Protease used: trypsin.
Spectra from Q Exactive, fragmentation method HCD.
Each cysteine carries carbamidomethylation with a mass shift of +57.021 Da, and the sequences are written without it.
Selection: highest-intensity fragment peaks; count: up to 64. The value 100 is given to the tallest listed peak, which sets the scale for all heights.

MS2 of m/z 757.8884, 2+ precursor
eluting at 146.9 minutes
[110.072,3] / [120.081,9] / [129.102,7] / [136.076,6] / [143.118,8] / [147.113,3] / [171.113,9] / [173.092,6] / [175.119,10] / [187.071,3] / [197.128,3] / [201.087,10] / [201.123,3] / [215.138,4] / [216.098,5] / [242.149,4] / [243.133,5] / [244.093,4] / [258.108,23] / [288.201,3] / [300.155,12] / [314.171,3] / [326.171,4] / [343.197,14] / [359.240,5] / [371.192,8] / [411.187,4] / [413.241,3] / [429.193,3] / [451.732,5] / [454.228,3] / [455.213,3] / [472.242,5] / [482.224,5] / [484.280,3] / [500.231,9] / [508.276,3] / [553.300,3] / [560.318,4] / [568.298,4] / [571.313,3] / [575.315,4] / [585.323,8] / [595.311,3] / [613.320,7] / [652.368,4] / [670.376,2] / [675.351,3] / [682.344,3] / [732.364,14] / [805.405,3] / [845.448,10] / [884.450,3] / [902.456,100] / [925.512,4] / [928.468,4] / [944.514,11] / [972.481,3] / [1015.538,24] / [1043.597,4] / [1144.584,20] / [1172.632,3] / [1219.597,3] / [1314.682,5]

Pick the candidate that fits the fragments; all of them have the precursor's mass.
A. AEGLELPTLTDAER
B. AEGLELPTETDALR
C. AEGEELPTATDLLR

It's B: AEGLELPTETDALR. b and y ion matches: 13 for A, 16 for B and 5 for C.

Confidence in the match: very high, 99%
Interpreted peaks: 175.119 (y1); 288.201 (y2); 359.240 (y3); 575.315 (y5); 805.405 (y7); 902.456 (y8); 451.732 (y8^2); 1015.538 (y9); 508.276 (y9^2); 1144.584 (y10); 1314.682 (y12); 201.087 (b2); 258.108 (b3); 371.192 (b4); 500.231 (b5); 613.320 (b6); 884.450 (y8-H2O); 482.224 (b5-H2O); 595.311 (b6-H2O); 173.092 (a2); 585.323 (a6); 143.118 (int GL-CO); 171.113 (int GL); 187.071 (int EG); 215.138 (int LE-CO); 243.133 (int LE); 300.155 (int EGL); 413.241 (int GLEL)
Looks chimeric with: GALTEVVIGDGNTLR (2+, m/z 757.92): 242.149 (b3); 343.197 (b4); 472.242 (b5); 560.318 (y5); 670.376 (b7); 732.364 (y7); 845.448 (y8); 944.514 (y9); 1172.632 (y11)